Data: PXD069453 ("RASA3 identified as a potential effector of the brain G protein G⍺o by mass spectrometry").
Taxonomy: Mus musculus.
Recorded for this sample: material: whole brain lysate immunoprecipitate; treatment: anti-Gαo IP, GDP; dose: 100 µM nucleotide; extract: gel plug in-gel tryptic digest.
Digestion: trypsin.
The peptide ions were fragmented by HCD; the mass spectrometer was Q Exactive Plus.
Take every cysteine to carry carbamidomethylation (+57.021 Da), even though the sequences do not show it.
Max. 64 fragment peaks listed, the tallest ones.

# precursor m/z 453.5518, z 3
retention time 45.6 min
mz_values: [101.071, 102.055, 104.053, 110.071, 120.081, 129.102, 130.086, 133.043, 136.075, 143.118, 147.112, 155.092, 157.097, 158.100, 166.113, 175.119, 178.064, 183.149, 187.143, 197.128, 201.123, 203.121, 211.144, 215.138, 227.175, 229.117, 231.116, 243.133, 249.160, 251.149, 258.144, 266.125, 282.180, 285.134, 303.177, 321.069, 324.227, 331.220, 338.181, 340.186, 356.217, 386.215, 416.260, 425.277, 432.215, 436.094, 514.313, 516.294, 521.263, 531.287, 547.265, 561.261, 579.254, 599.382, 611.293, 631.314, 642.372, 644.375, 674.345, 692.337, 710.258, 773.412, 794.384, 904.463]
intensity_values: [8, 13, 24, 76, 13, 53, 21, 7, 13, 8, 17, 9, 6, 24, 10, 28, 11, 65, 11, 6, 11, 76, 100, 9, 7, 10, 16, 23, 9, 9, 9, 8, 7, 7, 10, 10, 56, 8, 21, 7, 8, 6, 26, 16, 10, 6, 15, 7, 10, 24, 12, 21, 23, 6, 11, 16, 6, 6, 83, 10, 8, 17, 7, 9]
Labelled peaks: immonium Q 101.071 | immonium E 102.055 | immonium H 110.071 | immonium F 120.081 | y2++ 166.113 | y1 175.119 | b2 266.125 | y2 331.220 | y8++ 547.265 | y9++ 611.293
Rank 1: HQIEEEFDRR
Est. probability: 0.90
Calculated mass: 1357.6375 Da
Share of listed intensity explained: 16%
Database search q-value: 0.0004
Protein: Huntingtin (Htt, P42859)
Protein positions: 3078-3087
Taxon: Mus musculus
Measured neutral mass: 1357.634 Da